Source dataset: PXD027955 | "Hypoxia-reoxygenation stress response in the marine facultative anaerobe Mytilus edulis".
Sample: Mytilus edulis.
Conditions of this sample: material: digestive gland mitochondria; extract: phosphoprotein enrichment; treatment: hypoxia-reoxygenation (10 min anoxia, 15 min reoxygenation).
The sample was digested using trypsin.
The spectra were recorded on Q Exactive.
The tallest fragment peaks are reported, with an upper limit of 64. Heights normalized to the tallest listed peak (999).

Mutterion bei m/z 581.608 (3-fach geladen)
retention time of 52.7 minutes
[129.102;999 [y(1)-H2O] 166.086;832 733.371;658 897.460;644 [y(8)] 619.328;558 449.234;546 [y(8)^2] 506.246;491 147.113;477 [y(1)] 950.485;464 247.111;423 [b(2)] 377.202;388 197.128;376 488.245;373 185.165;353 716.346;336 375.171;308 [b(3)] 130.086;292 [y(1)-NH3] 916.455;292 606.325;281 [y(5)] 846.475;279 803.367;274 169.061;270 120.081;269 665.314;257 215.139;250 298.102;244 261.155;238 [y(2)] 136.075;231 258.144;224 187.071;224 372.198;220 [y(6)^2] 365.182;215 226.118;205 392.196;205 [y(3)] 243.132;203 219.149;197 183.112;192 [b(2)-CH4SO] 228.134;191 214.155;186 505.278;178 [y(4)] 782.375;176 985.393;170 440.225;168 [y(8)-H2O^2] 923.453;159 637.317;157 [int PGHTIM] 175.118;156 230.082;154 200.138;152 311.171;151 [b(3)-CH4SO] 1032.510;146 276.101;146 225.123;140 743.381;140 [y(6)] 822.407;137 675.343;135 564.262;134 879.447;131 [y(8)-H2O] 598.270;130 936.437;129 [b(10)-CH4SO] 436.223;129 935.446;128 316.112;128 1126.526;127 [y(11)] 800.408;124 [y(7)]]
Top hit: VM(ox)QLEGGDPGHTIMNK
Estimated confidence: highly likely, 90%
PTMs: oxidation on M2
Chemical formula: C72H119N21O25S2
Intensity explained: 35%
Backbone bonds with an ion: 11 of 15
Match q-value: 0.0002
Protein match: UspA domain-containing protein (MEDL_60916, A0A8S3UYX3)
Protein positions: 97-112
Taxon: Mytilus edulis